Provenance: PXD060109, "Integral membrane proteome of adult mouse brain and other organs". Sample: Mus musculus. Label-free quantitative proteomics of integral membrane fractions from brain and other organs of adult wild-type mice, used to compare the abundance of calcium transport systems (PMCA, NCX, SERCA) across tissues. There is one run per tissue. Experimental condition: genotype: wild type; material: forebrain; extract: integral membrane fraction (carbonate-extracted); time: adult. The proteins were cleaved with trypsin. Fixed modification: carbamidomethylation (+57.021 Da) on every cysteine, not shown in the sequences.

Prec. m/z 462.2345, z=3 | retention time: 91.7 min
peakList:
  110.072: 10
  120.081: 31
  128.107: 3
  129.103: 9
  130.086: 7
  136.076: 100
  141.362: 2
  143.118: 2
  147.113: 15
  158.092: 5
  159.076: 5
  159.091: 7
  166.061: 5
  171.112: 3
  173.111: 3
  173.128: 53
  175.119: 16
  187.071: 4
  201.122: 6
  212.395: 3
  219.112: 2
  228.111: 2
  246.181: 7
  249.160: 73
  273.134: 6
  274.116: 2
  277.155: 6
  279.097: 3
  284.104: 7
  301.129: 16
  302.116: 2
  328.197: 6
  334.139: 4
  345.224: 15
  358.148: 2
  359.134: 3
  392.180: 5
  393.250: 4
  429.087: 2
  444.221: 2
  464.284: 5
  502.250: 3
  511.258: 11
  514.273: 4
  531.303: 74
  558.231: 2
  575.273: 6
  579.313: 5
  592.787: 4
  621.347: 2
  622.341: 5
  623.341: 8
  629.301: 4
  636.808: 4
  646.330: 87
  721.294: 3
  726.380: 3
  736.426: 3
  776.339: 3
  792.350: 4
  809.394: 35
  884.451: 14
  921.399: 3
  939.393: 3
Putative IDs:
  SLYHGTFDAFVK [very high, 99%]
PTMs: none
Monoisotopic mass: 1383.6823 Da
Explained intensity: 39%
Protein match: Solute carrier family 25 member 44 (Slc25a44, Q8BGF9)
Residues: 52-63
Assigned peaks: immonium H (110.072), immonium F (120.081), y1-H2O (129.103), y1-NH3 (130.086), immonium Y (136.076), y1 (147.113), a2 (173.128), b2 (201.122), y2 (246.181), internal FDA (334.139), internal YHG (358.148), y3 (393.250), y4 (464.284), y9-H2O++ (502.250), y9++ (511.258), y5 (579.313), y10++ (592.787), y6 (726.380), y8 (884.451)
Likely interfering peptide: LYDWGLR (2+, m/z 461.74): y1 (175.119), b2 (277.155), y3 (345.224), b3 (392.180), y4 (531.303), y5 (646.330), y6 (809.394)